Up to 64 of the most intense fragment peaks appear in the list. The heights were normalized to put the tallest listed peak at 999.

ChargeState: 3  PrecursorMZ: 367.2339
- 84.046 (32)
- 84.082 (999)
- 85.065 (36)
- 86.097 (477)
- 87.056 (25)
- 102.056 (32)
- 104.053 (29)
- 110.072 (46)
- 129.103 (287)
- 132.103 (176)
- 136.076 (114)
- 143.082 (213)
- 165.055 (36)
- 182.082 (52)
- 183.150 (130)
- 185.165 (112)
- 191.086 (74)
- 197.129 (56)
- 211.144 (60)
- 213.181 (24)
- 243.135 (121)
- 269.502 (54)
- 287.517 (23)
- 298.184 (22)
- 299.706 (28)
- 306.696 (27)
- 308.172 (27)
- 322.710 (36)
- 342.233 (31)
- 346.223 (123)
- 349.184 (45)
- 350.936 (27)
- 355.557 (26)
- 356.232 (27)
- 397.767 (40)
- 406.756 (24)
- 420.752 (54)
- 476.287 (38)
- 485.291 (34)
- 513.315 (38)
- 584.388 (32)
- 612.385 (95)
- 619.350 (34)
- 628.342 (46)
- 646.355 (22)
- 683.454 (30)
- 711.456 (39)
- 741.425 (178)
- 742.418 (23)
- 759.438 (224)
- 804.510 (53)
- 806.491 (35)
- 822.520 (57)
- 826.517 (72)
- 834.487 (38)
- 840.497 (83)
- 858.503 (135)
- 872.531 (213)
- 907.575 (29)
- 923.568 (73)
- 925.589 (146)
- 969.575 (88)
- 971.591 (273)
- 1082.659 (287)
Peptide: KVIDRKVEL (0.98)
Chemical formula: C49H90N14O14
Monoisotopic mass: 1098.6761 Da
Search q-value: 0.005
Stretches of unproven order: K6-E8
Annotation:
- immonium E-H2O, 84.046
- immonium K-NH3, 84.082
- immonium L/I, 86.097
- immonium E, 102.056
- y1, 132.103
- b2-NH3, 211.144
- y2-H2O, 243.135
- b5-NH3^2, 298.184
- b5^2, 306.696
- y5^2, 322.710
- b8-NH3^2, 476.287
- int(IDRK), 513.315
- a5, 584.388
- b5, 612.385
- y6-H2O, 741.425
- y6-NH3, 742.418
- y6, 759.438
- b7-NH3, 822.520
- y7, 872.531
- y8, 971.591

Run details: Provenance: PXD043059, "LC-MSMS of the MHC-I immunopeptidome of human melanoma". The sample comes from Homo sapiens. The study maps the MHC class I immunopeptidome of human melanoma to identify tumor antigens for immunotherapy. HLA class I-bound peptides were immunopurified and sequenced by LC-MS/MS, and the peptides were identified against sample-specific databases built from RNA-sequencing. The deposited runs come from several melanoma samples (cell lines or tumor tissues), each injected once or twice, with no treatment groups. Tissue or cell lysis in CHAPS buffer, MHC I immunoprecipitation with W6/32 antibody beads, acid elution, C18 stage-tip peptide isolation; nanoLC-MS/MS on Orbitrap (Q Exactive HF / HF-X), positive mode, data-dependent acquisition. Recorded for this sample: extract: MHC class I immunoprecipitated peptides. These are peptides measured without any protease digest.